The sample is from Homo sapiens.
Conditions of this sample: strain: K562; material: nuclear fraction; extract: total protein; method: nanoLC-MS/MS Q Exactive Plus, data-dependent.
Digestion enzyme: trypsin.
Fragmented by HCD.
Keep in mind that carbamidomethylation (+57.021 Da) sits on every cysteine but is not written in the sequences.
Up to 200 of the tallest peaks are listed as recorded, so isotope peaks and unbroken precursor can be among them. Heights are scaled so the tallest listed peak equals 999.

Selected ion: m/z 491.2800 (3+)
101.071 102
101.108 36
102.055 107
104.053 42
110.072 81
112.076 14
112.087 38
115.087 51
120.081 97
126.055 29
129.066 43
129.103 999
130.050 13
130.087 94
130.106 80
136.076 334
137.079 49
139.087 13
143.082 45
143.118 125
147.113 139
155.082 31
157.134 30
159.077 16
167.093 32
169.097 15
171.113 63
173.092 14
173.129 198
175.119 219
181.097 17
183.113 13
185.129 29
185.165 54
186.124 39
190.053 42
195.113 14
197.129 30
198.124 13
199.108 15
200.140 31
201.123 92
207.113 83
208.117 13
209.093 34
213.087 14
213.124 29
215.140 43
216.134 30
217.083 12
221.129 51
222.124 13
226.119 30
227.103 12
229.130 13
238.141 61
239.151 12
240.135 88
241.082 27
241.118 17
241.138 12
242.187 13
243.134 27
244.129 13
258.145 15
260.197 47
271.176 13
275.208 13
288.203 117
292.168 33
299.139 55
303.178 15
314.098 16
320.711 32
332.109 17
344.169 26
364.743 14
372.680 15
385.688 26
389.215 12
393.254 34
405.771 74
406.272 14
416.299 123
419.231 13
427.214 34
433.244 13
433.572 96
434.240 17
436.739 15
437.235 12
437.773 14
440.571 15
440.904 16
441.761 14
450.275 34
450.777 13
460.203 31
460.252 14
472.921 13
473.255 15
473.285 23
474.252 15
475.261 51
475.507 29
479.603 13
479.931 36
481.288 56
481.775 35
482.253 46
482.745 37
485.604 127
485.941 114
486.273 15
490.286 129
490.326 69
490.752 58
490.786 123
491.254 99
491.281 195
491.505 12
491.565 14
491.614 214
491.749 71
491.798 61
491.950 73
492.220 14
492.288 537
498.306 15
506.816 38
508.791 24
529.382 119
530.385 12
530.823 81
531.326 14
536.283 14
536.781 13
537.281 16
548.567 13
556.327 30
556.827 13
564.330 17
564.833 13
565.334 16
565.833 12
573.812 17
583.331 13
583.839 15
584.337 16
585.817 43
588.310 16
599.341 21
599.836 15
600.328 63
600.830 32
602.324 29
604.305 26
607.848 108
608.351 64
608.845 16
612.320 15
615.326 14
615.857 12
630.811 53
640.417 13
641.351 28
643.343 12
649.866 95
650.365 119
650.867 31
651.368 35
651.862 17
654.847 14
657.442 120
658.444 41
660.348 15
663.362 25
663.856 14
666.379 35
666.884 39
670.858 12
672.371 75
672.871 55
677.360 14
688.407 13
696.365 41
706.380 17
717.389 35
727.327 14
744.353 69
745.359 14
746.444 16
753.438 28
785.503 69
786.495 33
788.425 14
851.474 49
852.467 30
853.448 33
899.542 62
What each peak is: 175.119 = y1 +R, 288.203 = y2 +L, 416.299 = y3 +K, 529.382 = y4 +I, 657.442 = y5 +Q, 364.743 = y6 2+ +A, 785.503 = y7 +G, 393.254 = y7 2+, 899.542 = y8 +N, 450.275 = y8 2+, 506.816 = y9 2+ +L, 564.330 = y10 2+ +D, 607.848 = y11 2+ +S, 672.371 = y12 2+ +E, 258.145 = b2 +KE, 173.092 = b3 2+ +S, 460.203 = b4 +D, 344.169 = b6 2+ +LN, 744.353 = b7 +G, 372.680 = b7 2+, 271.176 = y2-NH3, 200.140 = y3-NH3 2+, 640.417 = y5-NH3, 320.711 = y5-NH3 2+, 441.761 = y8-NH3 2+, 498.306 = y9-NH3 2+, 663.362 = y12-H2O 2+, 240.135 = b2-H2O, 241.118 = b2-NH3, 727.327 = b7-NH3, 101.108 = a1, 485.604 = prec-NH3 3+, 491.281 = prec 3+, 314.098 = internal-ESD-H2O, 332.109 = internal-ESD, 101.071 = imm. Q, 102.055 = imm. E, 112.087 = imm. R-NH3, 241.138 = b2-H2O iso1, 450.777 = y8 2+ iso1, 485.941 = prec-NH3 3+ iso1, 486.273 = prec-NH3 3+ iso2, 491.614 = prec 3+ iso1, 491.950 = prec 3+ iso2, 530.385 = y4 iso1, 564.833 = y10 2+ iso1, 565.334 = y10 2+ iso2, 565.833 = y10 2+ iso3, 608.351 = y11 2+ iso1, 658.444 = y5 iso1, 672.871 = y12 2+ iso1, 745.359 = b7 iso1
Possible identities:
* KESDLNGAQIKLR (confidence 0.99)
Modified residues: none; Molecular formula: C62H110N20O21; Matched intensity: 29%; Protein's organism: Homo sapiens; Neutral mass: 1470.818 Da; Order not fixed by the main ion series: none